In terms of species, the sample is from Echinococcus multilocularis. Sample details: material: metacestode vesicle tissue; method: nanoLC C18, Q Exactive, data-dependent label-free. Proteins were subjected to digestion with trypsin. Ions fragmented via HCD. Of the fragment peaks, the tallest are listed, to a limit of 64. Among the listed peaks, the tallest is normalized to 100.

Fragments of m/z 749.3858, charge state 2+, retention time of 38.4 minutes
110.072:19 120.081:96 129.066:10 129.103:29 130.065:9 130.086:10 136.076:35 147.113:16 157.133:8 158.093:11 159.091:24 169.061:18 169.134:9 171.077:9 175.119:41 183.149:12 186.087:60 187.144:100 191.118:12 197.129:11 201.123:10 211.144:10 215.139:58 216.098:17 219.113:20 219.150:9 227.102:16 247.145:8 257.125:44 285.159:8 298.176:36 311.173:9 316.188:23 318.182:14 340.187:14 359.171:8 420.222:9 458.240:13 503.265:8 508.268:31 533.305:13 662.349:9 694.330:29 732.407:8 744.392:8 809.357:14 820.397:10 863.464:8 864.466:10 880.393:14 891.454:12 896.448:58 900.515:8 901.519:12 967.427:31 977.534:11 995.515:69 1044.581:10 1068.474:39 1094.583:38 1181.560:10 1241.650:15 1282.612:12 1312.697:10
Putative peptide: GQAFVVFSEISSAR
Confidence in the match: high, 99%
Bond coverage: 9 of 13 | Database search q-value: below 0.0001 | Protein: U1 small nuclear ribonucleoprotein a (EmuJ_001138100, A0A068YGD2) | Species: Echinococcus multilocularis | Order taken from the database: G1-Q2, F7-S8, S11-A13
Annotation: 175.12 -> y_1 | 420.22 -> y_4 | 533.31 -> y_5 | 662.35 -> y_6 | 896.45 -> y_8 | 995.52 -> y_9 | 1094.58 -> y_10 | 1241.65 -> y_11 | 1312.70 -> y_12 | 186.09 -> b_2 | 257.13 -> b_3 | 503.27 -> b_5 | 169.06 -> b_2-NH3 | 158.09 -> a_2 | 318.18 -> int AFV | 120.08 -> immonium F